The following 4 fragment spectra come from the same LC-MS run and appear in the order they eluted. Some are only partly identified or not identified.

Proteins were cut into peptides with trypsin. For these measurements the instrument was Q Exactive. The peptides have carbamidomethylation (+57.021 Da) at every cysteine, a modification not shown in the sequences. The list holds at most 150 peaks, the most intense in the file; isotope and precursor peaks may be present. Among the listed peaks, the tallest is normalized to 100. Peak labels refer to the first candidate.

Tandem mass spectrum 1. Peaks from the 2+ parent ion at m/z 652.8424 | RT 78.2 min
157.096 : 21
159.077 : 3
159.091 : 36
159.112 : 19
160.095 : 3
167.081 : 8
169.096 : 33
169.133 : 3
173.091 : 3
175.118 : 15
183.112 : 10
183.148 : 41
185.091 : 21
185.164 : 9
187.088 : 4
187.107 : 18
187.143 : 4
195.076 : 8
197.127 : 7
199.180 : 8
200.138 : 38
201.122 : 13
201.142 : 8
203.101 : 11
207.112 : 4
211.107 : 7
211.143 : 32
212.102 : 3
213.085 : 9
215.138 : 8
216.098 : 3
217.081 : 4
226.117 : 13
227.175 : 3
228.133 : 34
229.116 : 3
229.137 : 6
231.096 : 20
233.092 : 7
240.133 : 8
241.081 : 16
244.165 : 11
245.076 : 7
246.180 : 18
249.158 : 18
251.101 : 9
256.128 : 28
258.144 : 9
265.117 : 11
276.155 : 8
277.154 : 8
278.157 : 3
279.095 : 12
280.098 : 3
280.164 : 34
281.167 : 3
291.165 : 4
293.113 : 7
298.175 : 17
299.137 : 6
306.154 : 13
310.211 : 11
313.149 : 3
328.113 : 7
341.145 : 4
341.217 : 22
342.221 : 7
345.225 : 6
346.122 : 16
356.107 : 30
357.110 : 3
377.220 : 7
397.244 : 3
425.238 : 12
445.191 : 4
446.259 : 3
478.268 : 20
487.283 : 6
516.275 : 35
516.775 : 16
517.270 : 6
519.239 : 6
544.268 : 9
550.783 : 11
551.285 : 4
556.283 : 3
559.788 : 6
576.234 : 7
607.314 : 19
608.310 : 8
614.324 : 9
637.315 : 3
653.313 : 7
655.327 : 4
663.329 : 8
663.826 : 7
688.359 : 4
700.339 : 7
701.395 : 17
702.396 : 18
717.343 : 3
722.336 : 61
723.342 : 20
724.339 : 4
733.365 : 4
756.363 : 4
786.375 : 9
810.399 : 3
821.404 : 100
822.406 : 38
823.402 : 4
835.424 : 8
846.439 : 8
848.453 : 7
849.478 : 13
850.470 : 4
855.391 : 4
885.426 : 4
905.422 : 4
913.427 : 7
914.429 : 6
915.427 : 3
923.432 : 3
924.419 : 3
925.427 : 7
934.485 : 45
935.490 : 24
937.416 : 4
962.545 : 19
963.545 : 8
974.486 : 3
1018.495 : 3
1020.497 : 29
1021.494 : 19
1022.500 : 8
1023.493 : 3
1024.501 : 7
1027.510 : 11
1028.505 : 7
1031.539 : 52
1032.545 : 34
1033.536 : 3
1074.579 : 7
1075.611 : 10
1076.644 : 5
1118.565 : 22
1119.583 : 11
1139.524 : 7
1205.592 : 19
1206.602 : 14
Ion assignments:
821.40 → y7
722.34 → y6
1031.54 → y9
934.49 → y8
822.41 → y7 13C
516.28 → y9^2
280.16 → internal-SPL-H2O
1032.55 → y9 13C
169.10 → b2-H2O
256.13 → b3-H2O
935.49 → y8 13C
1118.57 → y10
723.34 → y6 13C
159.11 → a2
1205.59 → y11
607.31 → y5
187.11 → b2
246.18 → y2
298.18 → internal-SPL
346.12 → internal-DE[+14.0157]S
516.78 → y9^2 13C
1206.60 → y11 13C
425.24 → internal-PLVD
310.21 → internal-PLV
550.78 → y10-H2O^2
377.22 → y3
328.11 → internal-DE[+14.0157]S-H2O
559.79 → y10^2
655.33 → internal-PLVDE[+14.0157]S
724.34 → y6 13C2
551.29 → y10-H2O^2 13C
445.19 → internal-VDE[+14.0157]S
281.17 → internal-SPL-H2O 13C
397.24 → internal-SPLV
What it could be:
1) VSSPLVDE[+14.0157]SMVK | 0.45
Measured neutral mass: 1303.670 Da

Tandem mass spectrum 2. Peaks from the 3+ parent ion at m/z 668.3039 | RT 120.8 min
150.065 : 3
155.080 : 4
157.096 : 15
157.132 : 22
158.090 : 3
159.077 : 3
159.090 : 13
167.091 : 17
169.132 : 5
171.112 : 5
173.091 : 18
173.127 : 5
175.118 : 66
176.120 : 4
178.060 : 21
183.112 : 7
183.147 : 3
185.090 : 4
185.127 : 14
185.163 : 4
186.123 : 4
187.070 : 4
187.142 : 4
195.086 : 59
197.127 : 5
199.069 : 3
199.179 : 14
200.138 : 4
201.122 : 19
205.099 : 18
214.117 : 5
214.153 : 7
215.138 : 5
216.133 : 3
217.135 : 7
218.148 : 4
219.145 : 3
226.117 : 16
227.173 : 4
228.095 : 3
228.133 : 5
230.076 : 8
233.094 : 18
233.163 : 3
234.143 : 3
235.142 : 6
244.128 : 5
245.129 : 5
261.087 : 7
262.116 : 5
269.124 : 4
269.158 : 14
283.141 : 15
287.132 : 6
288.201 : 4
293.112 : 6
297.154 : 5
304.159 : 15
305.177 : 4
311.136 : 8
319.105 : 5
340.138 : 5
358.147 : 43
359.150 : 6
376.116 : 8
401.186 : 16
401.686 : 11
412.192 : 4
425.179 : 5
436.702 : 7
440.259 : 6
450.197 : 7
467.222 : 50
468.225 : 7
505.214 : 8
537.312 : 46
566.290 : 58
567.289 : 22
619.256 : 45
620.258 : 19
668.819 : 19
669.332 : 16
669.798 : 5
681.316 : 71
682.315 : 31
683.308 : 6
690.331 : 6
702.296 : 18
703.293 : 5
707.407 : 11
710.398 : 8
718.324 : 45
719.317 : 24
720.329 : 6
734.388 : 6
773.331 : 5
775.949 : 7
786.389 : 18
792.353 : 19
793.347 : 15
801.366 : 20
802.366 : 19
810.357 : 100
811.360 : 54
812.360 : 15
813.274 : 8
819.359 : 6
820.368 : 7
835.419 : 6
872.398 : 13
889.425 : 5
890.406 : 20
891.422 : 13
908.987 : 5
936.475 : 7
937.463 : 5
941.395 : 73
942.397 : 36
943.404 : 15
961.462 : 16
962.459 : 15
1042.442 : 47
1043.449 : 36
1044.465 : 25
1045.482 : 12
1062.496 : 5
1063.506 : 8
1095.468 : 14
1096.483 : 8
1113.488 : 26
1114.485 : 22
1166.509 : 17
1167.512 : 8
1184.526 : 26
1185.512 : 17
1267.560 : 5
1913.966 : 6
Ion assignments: -
What it could be: no peptide assigned
Measured neutral mass: 2001.890 Da

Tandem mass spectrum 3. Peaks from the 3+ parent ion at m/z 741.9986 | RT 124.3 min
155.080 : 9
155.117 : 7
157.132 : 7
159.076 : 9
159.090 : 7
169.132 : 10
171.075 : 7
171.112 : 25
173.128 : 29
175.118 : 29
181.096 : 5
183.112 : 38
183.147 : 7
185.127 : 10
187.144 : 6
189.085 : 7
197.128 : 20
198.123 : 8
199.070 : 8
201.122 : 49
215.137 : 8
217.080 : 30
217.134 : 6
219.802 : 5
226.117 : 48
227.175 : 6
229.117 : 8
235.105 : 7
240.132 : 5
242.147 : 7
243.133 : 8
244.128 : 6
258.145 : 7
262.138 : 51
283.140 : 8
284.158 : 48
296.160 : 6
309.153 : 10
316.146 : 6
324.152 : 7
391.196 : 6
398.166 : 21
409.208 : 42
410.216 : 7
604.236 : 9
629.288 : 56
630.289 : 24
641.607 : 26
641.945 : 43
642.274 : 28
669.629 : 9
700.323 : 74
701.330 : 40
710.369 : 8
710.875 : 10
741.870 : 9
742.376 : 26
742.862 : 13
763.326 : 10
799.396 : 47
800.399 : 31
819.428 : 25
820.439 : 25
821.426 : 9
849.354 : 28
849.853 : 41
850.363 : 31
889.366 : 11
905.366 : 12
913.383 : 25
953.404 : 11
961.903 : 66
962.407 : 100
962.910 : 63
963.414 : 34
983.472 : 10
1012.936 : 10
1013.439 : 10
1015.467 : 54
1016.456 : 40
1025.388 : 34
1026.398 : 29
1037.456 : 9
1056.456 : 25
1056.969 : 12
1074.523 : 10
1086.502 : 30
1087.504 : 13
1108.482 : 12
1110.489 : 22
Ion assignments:
962.41 → y18^2 13C
700.32 → y6
961.90 → y18^2
962.91 → y18^2 13C2
629.29 → y5
262.14 → y2
201.12 → b2
284.16 → b3-H2O
799.40 → y7
641.95 → y18^3 13C
409.21 → y3
849.85 → y16^2 13C
701.33 → y6 13C
183.11 → b2-H2O
963.41 → y18^2 13C3
800.40 → y7 13C
173.13 → a2
642.27 → y18^3 13C2
849.35 → y16^2
641.61 → y18^3
913.38 → y17^2
630.29 → y5 13C
398.17 → internal-PQGD
1108.48 → y10
953.40 → y18-NH3^2
763.33 → y14^2
1037.46 → y9
283.14 → internal-PQG
410.22 → y3 13C
258.15 → internal-SGL
242.15 → internal-GLA
391.20 → y3-H2O
244.13 → y2-H2O
240.13 → internal-SGL-H2O
What it could be:
1) LSTPQGDCSGLASEVAGYFDK plus a sodium ion in place of a proton (+21.982 Da), site not determined | 0.90
Measured neutral mass: 2222.974 Da

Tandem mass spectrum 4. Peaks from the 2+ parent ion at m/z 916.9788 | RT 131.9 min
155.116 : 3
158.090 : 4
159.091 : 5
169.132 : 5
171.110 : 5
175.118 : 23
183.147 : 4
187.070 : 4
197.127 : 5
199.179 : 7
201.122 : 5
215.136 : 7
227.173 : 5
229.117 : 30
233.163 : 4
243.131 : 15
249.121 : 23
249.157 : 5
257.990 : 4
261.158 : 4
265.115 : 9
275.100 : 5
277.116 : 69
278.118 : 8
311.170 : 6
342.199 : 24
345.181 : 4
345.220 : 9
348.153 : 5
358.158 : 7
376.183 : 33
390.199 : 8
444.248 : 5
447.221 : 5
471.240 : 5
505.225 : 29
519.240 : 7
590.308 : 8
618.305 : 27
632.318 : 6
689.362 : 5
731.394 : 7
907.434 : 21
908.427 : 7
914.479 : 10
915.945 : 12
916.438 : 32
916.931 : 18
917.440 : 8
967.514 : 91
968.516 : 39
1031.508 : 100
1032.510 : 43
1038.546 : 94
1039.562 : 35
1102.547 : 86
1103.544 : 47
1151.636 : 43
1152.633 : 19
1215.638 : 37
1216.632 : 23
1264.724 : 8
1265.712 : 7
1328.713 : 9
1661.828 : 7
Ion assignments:
1031.51 → y9
1038.55 → y10-CH4SO
967.51 → y9-CH4SO
1102.55 → y10
277.12 → b2
1103.54 → y10 13C
1151.64 → y11-CH4SO
1032.51 → y9 13C
968.52 → y9-CH4SO 13C
1215.64 → y11
376.18 → b3
229.12 → internal-EV
505.23 → b4
618.31 → b5
342.20 → internal-VEL
175.12 → y1
1216.63 → y11 13C
249.12 → a2
1152.63 → y11-CH4SO 13C
243.13 → internal-EL
345.22 → y3
1328.71 → y12
278.12 → b2 13C
1264.72 → y12-CH4SO
358.16 → internal-EVE
199.18 → internal-LI-CO
731.39 → b6
215.14 → internal-EL-CO
201.12 → internal-EV-CO
171.11 → internal-GL
471.24 → internal-EVEL
227.17 → internal-LI
187.07 → internal-D[+14.0157]G
158.09 → y1-NH3
What it could be:
1) FEVELIAPIAM[+15.9949]ED[+14.0157]GLR | 0.55
2) FEVELIAPIAM[+15.9949]E[+14.0157]DGLR | 0.35
Measured neutral mass: 1831.943 Da